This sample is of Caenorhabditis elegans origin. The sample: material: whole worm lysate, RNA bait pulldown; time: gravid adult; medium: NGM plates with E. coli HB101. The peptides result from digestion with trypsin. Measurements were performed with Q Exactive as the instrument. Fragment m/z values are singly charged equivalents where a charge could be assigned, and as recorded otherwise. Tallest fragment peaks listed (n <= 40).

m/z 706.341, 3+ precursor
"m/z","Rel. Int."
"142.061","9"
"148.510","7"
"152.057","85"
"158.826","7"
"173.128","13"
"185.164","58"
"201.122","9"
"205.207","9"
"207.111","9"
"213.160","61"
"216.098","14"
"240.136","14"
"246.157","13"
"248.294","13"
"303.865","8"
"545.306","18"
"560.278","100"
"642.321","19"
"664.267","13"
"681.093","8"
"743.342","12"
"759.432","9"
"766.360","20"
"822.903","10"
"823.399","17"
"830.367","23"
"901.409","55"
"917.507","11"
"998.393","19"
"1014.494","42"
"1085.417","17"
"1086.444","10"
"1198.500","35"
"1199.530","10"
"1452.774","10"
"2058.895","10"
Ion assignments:
- 901.409: y8
- 1014.494: y9
- 830.367: y7
- 766.360: y14++
- 823.399: y15++ iso1
- 240.136: b3-H2O
- 743.342: y6
- 822.903: y15++
Top candidate: GSISQIDSTDVLASDSHTQR
Estimated probability: 90%
Lower-ranked matches: none in contention
Molecular formula: C85H141N27O36 | Explained intensity: 24% | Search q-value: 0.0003 | Source protein: Isoform b of Monensin-resistant homolog 2 (mon-2, Q19338-2) | Position in protein: 1486-1505 | Order taken from the database: G1-Q5, D7-V11, D15-R20